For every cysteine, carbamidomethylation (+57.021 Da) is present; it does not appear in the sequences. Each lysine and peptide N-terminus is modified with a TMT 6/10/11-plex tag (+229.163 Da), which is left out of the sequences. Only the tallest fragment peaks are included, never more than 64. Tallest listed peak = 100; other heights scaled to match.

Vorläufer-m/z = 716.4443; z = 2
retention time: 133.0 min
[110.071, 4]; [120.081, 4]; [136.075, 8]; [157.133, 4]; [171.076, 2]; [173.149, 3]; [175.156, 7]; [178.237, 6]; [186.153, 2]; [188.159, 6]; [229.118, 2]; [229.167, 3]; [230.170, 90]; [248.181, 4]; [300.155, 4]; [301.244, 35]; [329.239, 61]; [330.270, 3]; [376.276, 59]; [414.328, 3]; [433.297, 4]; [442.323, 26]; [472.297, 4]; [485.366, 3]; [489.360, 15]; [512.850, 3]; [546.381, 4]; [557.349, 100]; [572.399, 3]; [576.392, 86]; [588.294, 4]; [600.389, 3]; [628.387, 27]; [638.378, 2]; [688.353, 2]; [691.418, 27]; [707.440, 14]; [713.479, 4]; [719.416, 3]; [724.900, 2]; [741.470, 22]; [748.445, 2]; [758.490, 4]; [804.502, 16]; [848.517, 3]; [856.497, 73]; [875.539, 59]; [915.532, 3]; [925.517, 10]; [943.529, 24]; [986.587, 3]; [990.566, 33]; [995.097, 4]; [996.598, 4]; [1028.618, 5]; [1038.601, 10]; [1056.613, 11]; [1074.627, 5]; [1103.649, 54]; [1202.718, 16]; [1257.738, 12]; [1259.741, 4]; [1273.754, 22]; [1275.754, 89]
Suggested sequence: VLDALDSIK (confidence 99%)
Monoisotopic mass: 1430.8750 Da | Precursor error: -0.7 ppm | Neutral mass: 1430.874 Da
Matched peaks:
mz,ion
376.276,y(1)
489.360,y(2)
576.392,y(3)
691.418,y(4)
804.502,y(5)
875.539,y(6)
990.566,y(7)
1103.649,y(8)
329.239,b(1)
442.323,b(2)
557.349,b(3)
628.387,b(4)
741.470,b(5)
856.497,b(6)
943.529,b(7)
1056.613,b(8)
925.517,b(7)-18
1038.601,b(8)-18
301.244,a(1)
414.328,a(2)
600.389,a(4)
713.479,a(5)
915.532,a(7)
1028.618,a(8)
707.440,parent-18^2
229.118,int(LD)
300.155,int(LDA)
230.170,intact tag

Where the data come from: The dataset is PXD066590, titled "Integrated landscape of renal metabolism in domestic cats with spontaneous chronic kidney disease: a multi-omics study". Sample species: Felis catus. Protein cleavage by trypsin. Spectrometer: Orbitrap Fusion Lumos.